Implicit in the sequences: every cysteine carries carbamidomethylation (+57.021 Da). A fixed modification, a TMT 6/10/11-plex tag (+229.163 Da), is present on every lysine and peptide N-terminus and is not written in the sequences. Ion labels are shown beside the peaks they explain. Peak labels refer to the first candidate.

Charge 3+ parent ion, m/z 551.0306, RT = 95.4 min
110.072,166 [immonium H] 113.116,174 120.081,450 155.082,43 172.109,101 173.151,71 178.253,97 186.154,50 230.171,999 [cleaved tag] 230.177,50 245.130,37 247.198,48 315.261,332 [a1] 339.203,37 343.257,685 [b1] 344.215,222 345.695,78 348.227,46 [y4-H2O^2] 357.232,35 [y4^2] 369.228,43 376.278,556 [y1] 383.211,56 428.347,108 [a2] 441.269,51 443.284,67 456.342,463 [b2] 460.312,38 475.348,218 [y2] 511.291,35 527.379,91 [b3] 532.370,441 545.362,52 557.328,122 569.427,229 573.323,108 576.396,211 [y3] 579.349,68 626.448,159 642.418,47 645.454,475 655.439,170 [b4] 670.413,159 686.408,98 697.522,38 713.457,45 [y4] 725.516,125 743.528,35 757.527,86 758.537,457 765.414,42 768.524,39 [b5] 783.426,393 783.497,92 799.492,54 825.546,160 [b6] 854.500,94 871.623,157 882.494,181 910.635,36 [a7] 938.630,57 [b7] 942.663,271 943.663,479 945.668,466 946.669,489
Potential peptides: {"LLAQIGLHTVK": 0.99}
Modifications: only the fixed ones
Monoisotopic mass: 1650.0598 Da
Precursor mass error: +6.1 ppm
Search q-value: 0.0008
From protein: ATP-dependent DNA helicase RecG (Dhaf_3834, B8FS62)
Neutral mass: 1650.070 Da

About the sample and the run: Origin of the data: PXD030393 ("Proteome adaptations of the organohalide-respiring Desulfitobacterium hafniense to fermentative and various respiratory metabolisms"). Origin (species): Desulfitobacterium hafniense DCB-2. Recorded for this sample: strain: DCB-2; material: cells; extract: OFF-Gel peptide fraction; fraction: 12. The protease here was trypsin. Mass spectrometer: Orbitrap Fusion Lumos. Fragmentation method: HCD.